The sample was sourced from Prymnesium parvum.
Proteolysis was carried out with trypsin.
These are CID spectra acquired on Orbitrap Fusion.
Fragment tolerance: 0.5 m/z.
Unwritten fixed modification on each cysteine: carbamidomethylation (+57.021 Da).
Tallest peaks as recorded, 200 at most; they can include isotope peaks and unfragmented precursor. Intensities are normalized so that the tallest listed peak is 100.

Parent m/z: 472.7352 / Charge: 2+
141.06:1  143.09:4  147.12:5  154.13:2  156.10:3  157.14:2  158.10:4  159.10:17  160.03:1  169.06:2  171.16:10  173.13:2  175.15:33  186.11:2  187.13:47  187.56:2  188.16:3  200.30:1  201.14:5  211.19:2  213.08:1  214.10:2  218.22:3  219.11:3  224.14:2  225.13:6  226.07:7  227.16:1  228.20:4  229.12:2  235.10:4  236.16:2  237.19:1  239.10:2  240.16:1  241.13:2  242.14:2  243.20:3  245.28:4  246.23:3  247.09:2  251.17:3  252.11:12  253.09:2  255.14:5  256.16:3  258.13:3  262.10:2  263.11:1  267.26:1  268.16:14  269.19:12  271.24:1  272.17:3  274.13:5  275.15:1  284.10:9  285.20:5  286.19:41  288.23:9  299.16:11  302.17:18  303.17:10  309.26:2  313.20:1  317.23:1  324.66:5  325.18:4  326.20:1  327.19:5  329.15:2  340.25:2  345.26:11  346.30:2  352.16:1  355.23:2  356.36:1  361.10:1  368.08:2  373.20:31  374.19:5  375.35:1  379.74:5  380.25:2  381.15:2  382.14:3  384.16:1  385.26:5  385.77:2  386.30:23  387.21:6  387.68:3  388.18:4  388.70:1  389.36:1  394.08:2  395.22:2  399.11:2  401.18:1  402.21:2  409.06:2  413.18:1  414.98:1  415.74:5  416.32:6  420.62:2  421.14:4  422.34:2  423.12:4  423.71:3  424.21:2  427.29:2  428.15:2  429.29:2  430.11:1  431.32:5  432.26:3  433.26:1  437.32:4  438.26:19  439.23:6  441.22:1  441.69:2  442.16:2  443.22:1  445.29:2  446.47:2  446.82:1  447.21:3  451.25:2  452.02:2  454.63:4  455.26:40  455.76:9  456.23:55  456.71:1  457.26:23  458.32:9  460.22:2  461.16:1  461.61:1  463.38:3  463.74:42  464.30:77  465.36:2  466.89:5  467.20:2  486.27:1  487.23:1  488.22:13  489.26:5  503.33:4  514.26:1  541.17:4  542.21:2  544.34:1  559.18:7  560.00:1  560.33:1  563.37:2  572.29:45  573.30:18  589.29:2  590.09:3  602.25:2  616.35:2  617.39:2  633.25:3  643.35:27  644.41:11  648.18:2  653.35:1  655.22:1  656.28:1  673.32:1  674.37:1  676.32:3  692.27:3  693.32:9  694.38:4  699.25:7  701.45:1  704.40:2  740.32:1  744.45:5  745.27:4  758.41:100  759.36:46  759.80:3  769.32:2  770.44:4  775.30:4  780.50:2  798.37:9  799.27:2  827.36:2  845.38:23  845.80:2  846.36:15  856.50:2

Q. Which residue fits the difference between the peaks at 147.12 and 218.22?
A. Gap: 71.10 | Match: alanine (A) | Residue mass: 71.04

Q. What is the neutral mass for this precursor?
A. Evaluating 2 × (m/z − 1.00728) gives 943.456 Da.

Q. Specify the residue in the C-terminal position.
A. Lysine [K].

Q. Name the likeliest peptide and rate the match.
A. VSDADAPAAK
Confidence in the match: secure, 99%

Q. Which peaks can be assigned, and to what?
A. 147.12 = y1; 159.10 = a2; 187.13 = b2; 201.14 = y2-NH3; 218.22 = y2; 272.17 = y3-NH3; 274.13 = a3; 284.10 = b3-H2O; 302.17 = b3; 345.26 = a4; 373.20 = b4; 374.19 = b4 M+1; 386.30 = y4; 387.21 = y4 M+1; 457.26 = y5; 458.32 = y5 M+1; 463.74 = parent-H2O(2+); 488.22 = b5; 489.26 = b5 M+1; 559.18 = b6; 560.00 = b6 M+1; 572.29 = y6; 573.30 = y6 M+1; 643.35 = y7; 644.41 = y7 M+1; 758.41 = y8; 759.36 = y8 M+1; 798.37 = b9; 799.27 = b9 M+1; 845.38 = y9